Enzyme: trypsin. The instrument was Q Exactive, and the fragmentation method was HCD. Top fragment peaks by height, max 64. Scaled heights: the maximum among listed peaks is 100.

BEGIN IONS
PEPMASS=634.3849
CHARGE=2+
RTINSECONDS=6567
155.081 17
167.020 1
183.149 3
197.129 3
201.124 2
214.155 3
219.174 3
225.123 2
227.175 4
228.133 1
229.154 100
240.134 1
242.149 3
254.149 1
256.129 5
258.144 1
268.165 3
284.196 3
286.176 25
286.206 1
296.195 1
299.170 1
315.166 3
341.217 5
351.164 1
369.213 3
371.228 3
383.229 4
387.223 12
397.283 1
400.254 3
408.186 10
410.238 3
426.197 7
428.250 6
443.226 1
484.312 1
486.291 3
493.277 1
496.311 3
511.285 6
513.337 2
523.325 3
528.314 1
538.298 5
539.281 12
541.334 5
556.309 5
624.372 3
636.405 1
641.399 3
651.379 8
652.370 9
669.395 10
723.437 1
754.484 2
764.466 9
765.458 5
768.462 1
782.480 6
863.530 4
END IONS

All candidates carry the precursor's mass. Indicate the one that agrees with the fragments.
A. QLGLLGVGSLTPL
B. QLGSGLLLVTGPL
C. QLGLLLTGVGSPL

Option B. Counting the matched b and y ions gives 3 for A, 10 for B and 3 for C.

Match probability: 99%
Fragment matches:
229.154,y2
286.176,y3
155.081,internal GP
539.281,b6-17
387.223,y4
669.395,b7
652.370,b7-17
764.466,b8-18
651.379,b7-18
426.197,b5-17
782.480,b8
765.458,b8-17
538.298,b6-18
556.309,b6
256.129,internal TGP
227.175,internal LL
863.530,b9-18
214.155,a2
284.196,internal GLL
641.399,a7
486.291,y5
371.228,internal SGLL
268.165,y3-18
369.213,y4-18
315.166,internal LGSG
242.149,b2
225.123,b2-17
201.124,internal VT
754.484,a8
240.134,internal LGS-18
443.226,b5
397.283,internal GLLL
528.314,a6
258.144,internal LGS
299.170,b3